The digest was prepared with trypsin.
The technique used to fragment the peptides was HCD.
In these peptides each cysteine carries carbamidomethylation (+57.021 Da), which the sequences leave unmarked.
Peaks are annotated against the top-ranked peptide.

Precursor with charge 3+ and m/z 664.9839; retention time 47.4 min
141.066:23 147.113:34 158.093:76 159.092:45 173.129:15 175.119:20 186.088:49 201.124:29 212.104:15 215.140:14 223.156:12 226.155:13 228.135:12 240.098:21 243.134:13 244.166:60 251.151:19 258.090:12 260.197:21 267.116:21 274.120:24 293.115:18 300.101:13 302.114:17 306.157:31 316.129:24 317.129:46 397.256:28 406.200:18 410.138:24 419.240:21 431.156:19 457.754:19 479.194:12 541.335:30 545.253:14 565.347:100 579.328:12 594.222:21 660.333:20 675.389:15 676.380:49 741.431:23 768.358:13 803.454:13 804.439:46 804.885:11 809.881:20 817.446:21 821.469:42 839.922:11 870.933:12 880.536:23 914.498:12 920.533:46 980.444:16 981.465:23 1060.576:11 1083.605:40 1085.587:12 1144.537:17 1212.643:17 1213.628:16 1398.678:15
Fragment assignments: 147.113 -> y1, 158.093 -> a2, 159.092 -> Imm-W, 186.088 -> b2, 223.156 -> internal-HI-CO, 228.135 -> internal-VQ, 251.151 -> internal-HI, 260.197 -> y2, 274.120 -> internal-DW-CO, 293.115 -> internal-EY, 300.101 -> b3-NH3, 302.114 -> internal-DW, 306.157 -> internal-PAH, 316.129 -> internal-WE, 317.129 -> b3, 397.256 -> y3, 410.138 -> internal-MYD, 419.240 -> internal-PAHI, 431.156 -> internal-DWE, 479.194 -> internal-WEY, 565.347 -> y5, 594.222 -> internal-YDWE, 676.380 -> y6-NH3, 804.439 -> y7-NH3, 821.469 -> y7, 920.533 -> y8, 1083.605 -> y9, 1212.643 -> y10
Proposed peptides:
1) NAMYDWEYVQQPAHIK (0.99)
Modified residues: none | Formula: C91H129N23O26S | Theoretical neutral mass: 1991.9200 Da | Error: +5.0 ppm | Bond coverage: 10 of 15 | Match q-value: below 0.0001 | Measured neutral mass: 1991.930 Da | Order not fixed by the main ion series: N1-A2, Y4-W6, P12-A13